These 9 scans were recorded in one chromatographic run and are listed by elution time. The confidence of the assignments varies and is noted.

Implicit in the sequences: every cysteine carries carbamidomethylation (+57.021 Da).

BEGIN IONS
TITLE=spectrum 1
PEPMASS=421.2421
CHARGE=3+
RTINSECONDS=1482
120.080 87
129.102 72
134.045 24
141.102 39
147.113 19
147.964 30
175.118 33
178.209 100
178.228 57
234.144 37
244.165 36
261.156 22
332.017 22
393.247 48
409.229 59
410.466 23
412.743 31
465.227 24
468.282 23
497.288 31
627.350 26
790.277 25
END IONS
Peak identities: no ion series assigned
Best candidate: unknown

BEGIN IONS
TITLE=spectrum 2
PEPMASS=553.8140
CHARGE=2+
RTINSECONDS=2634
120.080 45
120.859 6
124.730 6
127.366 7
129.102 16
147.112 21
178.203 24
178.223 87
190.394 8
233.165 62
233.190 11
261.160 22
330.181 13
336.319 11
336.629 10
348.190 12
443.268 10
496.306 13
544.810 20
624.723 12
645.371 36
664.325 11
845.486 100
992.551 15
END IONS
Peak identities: no ion series assigned
Best candidate: not identified

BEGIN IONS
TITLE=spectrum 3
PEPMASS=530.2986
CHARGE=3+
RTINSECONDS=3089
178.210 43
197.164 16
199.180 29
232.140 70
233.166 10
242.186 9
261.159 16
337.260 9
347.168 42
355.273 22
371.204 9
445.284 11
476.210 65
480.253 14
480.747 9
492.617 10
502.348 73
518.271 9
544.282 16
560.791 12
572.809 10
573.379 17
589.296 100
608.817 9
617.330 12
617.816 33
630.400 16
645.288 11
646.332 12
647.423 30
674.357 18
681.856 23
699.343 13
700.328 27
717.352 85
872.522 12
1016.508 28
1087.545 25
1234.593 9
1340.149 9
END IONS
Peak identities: no ion series assigned
Best candidate: no reliable match

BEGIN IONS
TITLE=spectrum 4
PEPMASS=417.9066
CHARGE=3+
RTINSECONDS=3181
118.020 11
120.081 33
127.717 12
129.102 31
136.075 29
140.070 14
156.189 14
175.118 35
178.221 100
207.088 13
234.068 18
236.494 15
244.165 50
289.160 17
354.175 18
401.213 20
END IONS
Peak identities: no ion series assigned
Best candidate: unidentified

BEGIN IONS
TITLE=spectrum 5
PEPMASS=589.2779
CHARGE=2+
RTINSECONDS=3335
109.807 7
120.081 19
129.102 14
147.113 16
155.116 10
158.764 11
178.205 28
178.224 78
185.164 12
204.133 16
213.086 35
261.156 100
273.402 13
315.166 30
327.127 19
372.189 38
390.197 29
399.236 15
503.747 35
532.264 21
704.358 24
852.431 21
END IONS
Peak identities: no ion series assigned
Best candidate: unassigned

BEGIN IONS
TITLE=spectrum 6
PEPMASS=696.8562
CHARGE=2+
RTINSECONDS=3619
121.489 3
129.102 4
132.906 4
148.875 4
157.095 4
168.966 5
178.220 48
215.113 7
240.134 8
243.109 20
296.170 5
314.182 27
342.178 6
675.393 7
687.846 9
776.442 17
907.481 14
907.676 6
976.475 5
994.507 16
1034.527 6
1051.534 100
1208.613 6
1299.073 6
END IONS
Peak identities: no ion series assigned
Best candidate: unidentified

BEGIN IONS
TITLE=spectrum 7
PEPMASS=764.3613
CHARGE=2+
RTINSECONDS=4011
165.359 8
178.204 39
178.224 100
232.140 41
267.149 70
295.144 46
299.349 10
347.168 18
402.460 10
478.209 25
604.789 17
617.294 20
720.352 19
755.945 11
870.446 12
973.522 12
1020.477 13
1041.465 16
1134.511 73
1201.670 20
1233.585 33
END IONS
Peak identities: no ion series assigned
Best candidate: no reliable match

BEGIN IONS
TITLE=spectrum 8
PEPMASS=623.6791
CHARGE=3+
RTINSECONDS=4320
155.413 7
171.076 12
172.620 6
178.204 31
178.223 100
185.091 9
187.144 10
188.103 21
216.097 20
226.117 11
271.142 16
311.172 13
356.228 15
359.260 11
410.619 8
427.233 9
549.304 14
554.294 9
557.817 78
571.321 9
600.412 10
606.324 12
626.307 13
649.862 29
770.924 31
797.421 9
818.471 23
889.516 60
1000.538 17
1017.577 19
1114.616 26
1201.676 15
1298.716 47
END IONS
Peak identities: no ion series assigned
Best candidate: no peptide assigned

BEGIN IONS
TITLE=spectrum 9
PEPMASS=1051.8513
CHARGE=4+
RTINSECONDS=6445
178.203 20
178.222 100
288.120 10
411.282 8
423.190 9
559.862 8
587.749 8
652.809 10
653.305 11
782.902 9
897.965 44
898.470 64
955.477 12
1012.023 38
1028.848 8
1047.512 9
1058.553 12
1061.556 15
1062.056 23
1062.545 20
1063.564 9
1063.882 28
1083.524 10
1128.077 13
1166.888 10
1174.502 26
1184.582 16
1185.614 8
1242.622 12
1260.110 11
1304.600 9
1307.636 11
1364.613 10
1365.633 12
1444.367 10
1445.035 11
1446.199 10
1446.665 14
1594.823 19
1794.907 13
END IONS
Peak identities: no ion series assigned
Best candidate: no reliable match

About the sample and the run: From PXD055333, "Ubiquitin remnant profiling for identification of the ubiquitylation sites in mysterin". The sample comes from Homo sapiens. The sample: strain: HEK293T; material: cells; genotype: mysterin RING finger and RZ finger mutant (H4014N/H4509A) overexpression; extract: K-ε-GG ubiquitin remnant peptide enrichment. Digestion protease: trypsin. Spectra were recorded on Orbitrap Fusion Lumos using HCD fragmentation.